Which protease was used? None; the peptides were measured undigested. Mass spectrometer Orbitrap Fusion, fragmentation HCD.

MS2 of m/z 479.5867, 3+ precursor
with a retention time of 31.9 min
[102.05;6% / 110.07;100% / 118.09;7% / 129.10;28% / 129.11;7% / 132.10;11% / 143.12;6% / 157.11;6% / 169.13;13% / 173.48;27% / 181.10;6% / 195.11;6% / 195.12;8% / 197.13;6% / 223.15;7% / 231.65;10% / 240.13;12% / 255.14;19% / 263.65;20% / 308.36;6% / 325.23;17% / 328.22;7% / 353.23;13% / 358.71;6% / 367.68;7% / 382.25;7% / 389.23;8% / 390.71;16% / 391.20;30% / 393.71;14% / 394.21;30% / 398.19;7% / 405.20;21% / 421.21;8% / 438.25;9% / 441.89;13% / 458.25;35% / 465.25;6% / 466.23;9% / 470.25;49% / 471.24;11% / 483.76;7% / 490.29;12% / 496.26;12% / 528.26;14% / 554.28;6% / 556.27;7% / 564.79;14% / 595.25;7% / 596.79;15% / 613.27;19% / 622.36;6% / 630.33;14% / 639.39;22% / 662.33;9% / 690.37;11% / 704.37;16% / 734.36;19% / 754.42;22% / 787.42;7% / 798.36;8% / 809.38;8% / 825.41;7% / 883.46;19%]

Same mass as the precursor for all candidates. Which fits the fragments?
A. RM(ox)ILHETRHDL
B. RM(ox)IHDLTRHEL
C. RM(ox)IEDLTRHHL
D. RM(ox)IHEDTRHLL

The answer is RM(ox)IHEDTRHLL, option D.

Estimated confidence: 99%
Assignments: 102.05 (imm(E)), 110.07 (imm(H)), 132.10 (y1), 353.23 (b3-CH4SO), 382.25 (y3), 389.23 (a3), 458.25 (precursor-CH4SO 3+), 490.29 (b4-CH4SO), 528.26 (b8 2+), 554.28 (b4), 596.79 (b9 2+), 622.36 (y5-NH3), 639.39 (y5), 734.36 (b6-CH4SO), 754.42 (y6), 798.36 (b6), 883.46 (y7)